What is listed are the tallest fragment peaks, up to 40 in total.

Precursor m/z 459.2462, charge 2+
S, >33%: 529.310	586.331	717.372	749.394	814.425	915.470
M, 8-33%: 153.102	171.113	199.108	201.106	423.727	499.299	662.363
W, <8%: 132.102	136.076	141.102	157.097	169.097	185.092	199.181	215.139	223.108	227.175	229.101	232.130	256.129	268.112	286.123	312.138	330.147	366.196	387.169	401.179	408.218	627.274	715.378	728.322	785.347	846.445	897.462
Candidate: APSYGARPV, near certain
Molecular formula: C41H64N12O12; Matched intensity: 27%; Cleavages seen: 5 of 8; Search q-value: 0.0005; Taxon: Homo sapiens; Order taken from the database: G5-R7, P8-V9
Assigned peaks:
749.39 y7
423.73 y8(2+)
499.30 y5
662.36 y6
141.10 a2
401.18 b4-H2O
846.45 y8
169.10 b2
136.08 Imm-Y
256.13 b3
366.20 y7-H2O(2+)
215.14 y2
Looks chimeric with: TPMGPGRTV, charge 2, m/z 458.24; its peaks: b2 199.11, b3 330.15, b4 387.17, y5 529.31, y6 586.33, y7 717.37, y8 814.43

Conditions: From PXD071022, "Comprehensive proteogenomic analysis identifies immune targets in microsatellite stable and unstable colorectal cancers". Sample: Homo sapiens. Sample details: material: primary tumor tissue (colon); clinical group: colorectal adenocarcinoma; extract: HLA class I peptides (W6/32 immunoprecipitation). These are peptides measured without any protease digest. Acquisition instrument: Orbitrap Ascend.